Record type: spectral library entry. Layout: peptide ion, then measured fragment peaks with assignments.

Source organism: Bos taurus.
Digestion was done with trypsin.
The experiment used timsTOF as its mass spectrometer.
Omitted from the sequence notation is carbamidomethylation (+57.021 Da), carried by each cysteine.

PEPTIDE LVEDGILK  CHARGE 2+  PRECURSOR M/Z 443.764
m=186.324 i=7
m=199.072 i=7
m=254.227 i=5
m=260.196 i=6 [y2]
m=284.087 i=12 [internal EDG-H2O]
m=287.145 i=11
m=302.098 i=12 [internal EDG]
m=326.877 i=8
m=339.197 i=7
m=347.185 i=5
m=352.580 i=13
m=367.795 i=7
m=369.179 i=21
m=372.096 i=6
m=387.185 i=6
m=388.201 i=10
m=389.111 i=8
m=392.215 i=6
m=399.221 i=6 [internal DGIL]
m=400.148 i=6
m=401.169 i=6
m=404.131 i=5
m=415.177 i=10
m=453.120 i=7
m=468.199 i=6
m=483.137 i=14
m=486.248 i=9
m=498.295 i=5
m=510.129 i=7
m=511.118 i=17
m=514.248 i=5 [b5]
m=545.334 i=21 [y5]
m=603.025 i=7
m=627.266 i=6
m=627.325 i=7 [b6]
m=656.365 i=17 [y6-H2O]
m=674.372 i=100 [y6]
m=674.395 i=6
m=758.431 i=5
m=773.437 i=29 [y7]
Estimated confidence: firm, 99%

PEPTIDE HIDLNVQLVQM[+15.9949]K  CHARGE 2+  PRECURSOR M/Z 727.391
m=223.155 i=9 [a2]
m=251.149 i=3 [b2]
m=277.205 i=2
m=326.169 i=6
m=340.198 i=2
m=366.173 i=4 [b3]
m=404.195 i=2 [y3-H2O]
m=411.721 i=2
m=422.211 i=3
m=443.226 i=2
m=479.257 i=6 [b4]
m=521.268 i=5 [y4]
m=553.314 i=2
m=593.298 i=10 [b5]
m=634.356 i=3 [y5]
m=641.348 i=3
m=664.365 i=5
m=670.862 i=3
m=682.386 i=2
m=683.358 i=3
m=692.368 i=7 [b6]
m=698.418 i=2
m=709.396 i=2
m=718.874 i=2 [precursor-NH3^2]
m=762.409 i=3 [y6]
m=781.444 i=2
m=797.480 i=2 [y7-CH4SO]
m=820.423 i=10 [b7]
m=868.451 i=7
m=933.506 i=11 [b8]
m=967.525 i=4
m=1032.575 i=9 [b9]
m=1088.603 i=3 [y9]
m=1130.585 i=5
m=1139.634 i=3 [y10-CH4SO]
m=1140.629 i=3 [y10-CH4SO 13C]
m=1203.628 i=15 [y10]
m=1316.707 i=3 [y11]
m=1389.774 i=40
m=1453.770 i=100 [precursor]
Estimated confidence: firm, 99%

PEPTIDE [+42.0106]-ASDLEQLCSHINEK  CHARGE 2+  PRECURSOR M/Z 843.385
m=298.097 i=2
m=357.134 i=2
m=390.195 i=8 [y3]
m=401.193 i=8
m=430.200 i=3
m=430.215 i=2
m=503.285 i=2
m=517.816 i=2
m=546.644 i=3
m=558.230 i=5
m=558.252 i=3
m=587.695 i=2
m=602.578 i=2
m=611.296 i=3
m=629.293 i=3 [y10^2]
m=640.336 i=6 [y5]
m=651.808 i=2
m=681.352 i=5
m=685.835 i=4 [y11^2]
m=686.293 i=5 [b6]
m=715.312 i=2
m=727.369 i=14 [y6]
m=744.354 i=2
m=755.313 i=2
m=766.739 i=2
m=773.376 i=3
m=799.384 i=3 [b7]
m=825.885 i=2
m=827.434 i=2
m=870.368 i=3 [y7-NH3]
m=887.399 i=6 [y7]
m=982.422 i=3
m=1000.480 i=7 [y8]
m=1110.517 i=7
m=1128.538 i=7 [y9]
m=1183.471 i=2
m=1257.581 i=4 [y10]
m=1572.722 i=11 [y13]
m=1668.754 i=9
m=1685.768 i=100 [precursor]
Estimated confidence: firm, 99%

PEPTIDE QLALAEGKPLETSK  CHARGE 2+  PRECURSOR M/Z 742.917
m=224.141 i=4 [b2-H2O]
m=242.150 i=14 [b2]
m=256.170 i=8
m=296.156 i=6 [b3-NH3]
m=298.154 i=4
m=307.222 i=5
m=381.236 i=4
m=408.260 i=9 [b4-H2O]
m=426.266 i=4 [b4]
m=441.232 i=4 [internal PLET]
m=479.291 i=4 [b5-H2O]
m=499.284 i=5
m=502.247 i=4
m=524.646 i=5
m=528.260 i=4 [internal PLETS]
m=554.260 i=4
m=573.761 i=4
m=586.827 i=5 [y11^2]
m=597.708 i=4
m=598.645 i=4
m=608.343 i=5 [b6-H2O]
m=613.346 i=4 [y12-H2O^2]
m=628.352 i=4
m=628.888 i=6
m=645.852 i=4
m=674.370 i=31 [y6]
m=676.371 i=6
m=678.886 i=15 [y13^2]
m=719.417 i=4
m=734.399 i=22 [precursor-NH3^2]
m=859.483 i=28 [y8]
m=862.504 i=4
m=970.513 i=4 [y9-H2O]
m=971.520 i=5 [y9-H2O 13C]
m=988.522 i=9 [y9]
m=1059.561 i=32 [y10]
m=1172.648 i=5 [y11]
m=1243.683 i=17 [y12]
m=1466.807 i=95
m=1484.825 i=100 [precursor]
Estimated confidence: firm, 99%